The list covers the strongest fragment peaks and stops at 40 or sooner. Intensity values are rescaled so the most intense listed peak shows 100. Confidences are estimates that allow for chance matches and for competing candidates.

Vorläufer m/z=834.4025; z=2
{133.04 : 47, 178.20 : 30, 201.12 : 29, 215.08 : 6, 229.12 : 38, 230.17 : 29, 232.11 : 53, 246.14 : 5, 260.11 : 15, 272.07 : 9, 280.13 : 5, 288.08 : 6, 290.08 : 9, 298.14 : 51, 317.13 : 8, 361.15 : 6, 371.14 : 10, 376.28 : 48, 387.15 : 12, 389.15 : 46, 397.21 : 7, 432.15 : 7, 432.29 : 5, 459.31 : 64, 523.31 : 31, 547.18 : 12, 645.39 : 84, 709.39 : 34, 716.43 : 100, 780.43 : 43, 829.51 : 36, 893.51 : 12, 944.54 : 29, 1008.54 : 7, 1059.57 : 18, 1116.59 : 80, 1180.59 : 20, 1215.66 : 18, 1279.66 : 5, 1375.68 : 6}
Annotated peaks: y4-CH4SO = 716.43, y3-CH4SO = 645.39, y8-CH4SO = 1116.59, y2-CH4SO = 459.31, y1 = 376.28, imm. C(cam) = 133.04, b3 = 389.15, y4 = 780.43, b2 = 229.12, y5-CH4SO = 829.51, y3 = 709.39, y2 = 523.31, y6-CH4SO = 944.54, intact tag = 230.17, a2 = 201.12, y8 = 1180.59, y9-CH4SO = 1215.66, y7-CH4SO = 1059.57, int(VGDD) = 387.15, y5 = 893.51, b3-H2O = 371.14, int(C[+57.0215]VG) = 317.13, int(C[+57.0215]VGD) = 432.15, y6 = 1008.54, a3 = 361.15, int(GDD) = 288.08, y10-CH4SO = 1375.68, y9 = 1279.66
Best match: VEC[+57.0215]VGDDIAWM[+15.9949]K[+229.1629] (prob. 99%)
PTMs: carbamidomethylation on C3, oxidation on M11 and a TMT 6/10/11-plex tag on K12
Elemental formula: C69[13C]4H115N16[15N]O23S2
Theoretical neutral mass: 1666.7898 Da
Precursor error: +0.4 ppm
Explained intensity: 81%
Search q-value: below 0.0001
Stretches of unproven order: V1-E2, G5-D6

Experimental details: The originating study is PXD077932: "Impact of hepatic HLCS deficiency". Species of origin: Mus musculus. Proteins were proteolysed with trypsin. Spectra were acquired by HCD fragmentation; the instrument was Orbitrap Fusion Lumos.